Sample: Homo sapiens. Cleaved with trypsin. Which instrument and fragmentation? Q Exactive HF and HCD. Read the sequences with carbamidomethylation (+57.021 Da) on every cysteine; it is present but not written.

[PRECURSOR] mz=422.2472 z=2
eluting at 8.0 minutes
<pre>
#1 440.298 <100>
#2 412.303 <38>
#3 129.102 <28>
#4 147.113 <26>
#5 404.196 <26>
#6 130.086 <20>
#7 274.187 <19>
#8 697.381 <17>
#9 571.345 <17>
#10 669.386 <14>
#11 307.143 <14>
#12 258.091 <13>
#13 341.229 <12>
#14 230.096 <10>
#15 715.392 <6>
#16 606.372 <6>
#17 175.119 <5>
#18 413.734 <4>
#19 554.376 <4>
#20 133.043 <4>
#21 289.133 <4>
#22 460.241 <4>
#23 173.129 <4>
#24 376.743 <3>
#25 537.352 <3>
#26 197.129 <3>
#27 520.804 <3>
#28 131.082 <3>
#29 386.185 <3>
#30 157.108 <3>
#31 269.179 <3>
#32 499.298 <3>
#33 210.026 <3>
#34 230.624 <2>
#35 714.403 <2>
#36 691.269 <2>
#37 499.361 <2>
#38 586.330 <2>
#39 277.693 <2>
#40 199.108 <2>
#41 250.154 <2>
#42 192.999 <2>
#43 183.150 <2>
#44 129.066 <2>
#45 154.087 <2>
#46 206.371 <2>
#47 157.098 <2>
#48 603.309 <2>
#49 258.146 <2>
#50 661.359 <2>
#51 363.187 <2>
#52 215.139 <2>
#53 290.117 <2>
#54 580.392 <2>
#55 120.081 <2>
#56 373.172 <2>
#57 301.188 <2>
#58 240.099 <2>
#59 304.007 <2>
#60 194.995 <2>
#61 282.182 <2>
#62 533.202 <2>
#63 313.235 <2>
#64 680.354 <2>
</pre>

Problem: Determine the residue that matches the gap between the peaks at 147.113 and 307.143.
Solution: Gap 160.030: cysteine (C) with carbamidomethylation, residue mass 160.031.

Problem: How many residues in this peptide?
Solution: 7 amino acid residues.

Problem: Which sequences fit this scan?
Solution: RLAVPCK
How sure: 95%

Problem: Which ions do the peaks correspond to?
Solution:
129.102,y1-18
130.086,y1-17
133.043,imm C(cam)
147.113,y1
197.129,int VP
230.096,int PC-28
258.091,int PC
269.179,b5^2+
289.133,y2-18
290.117,y2-17
307.143,y2
313.235,a3
341.229,b3
386.185,y3-18
404.196,y3
412.303,a4
413.734,prec-17^2+
440.298,b4
537.352,b5
669.386,a6
680.354,b6-17
697.381,b6

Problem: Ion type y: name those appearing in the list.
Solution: y1, y2 and y3.